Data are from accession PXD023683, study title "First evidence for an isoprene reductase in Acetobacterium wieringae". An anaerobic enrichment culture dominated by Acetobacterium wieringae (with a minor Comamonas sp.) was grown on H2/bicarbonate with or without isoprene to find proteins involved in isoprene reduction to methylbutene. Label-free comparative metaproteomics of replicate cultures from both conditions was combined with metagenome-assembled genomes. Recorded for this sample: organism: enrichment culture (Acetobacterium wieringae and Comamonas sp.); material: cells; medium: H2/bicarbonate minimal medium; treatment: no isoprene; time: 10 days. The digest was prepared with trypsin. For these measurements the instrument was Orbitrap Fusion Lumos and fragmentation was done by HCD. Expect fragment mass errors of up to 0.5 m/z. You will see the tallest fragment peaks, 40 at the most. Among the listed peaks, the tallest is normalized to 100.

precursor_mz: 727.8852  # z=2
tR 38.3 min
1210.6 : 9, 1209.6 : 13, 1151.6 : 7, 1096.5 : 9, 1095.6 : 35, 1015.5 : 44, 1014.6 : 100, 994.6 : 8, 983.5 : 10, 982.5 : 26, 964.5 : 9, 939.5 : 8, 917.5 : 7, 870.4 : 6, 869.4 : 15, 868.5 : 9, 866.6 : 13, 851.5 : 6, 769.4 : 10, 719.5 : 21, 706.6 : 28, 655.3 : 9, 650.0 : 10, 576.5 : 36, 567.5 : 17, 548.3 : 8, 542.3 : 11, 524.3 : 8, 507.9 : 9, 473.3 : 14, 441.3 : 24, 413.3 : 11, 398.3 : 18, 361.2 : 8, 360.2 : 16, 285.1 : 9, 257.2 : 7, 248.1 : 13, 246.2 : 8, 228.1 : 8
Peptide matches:
#1 [Carbamyl]-LFHPDDTIINVK: 0.85
Chemical formula: C66H103N17O20 | Calculated mass: 1453.7565 Da | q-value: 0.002 | Measured neutral mass: 1453.756 Da
Peak assignments:
y2-18 228.1
y2 246.2
y3 360.2
a3 413.3
b3 441.3
y4 473.3
y9(2+) 507.9
b9(2+) 548.3
y10-18(2+) 567.5
y10(2+) 576.5
y11(2+) 650.0
b7-18 851.5
b7 869.4
b7 iso1 870.4
y8 917.5
b8-18 964.5
b8 982.5
b8 iso1 983.5
y9 1014.6
y9 iso1 1015.5
b9 1095.6
b9 iso1 1096.5
y10 1151.6
b10 1209.6
b10 iso1 1210.6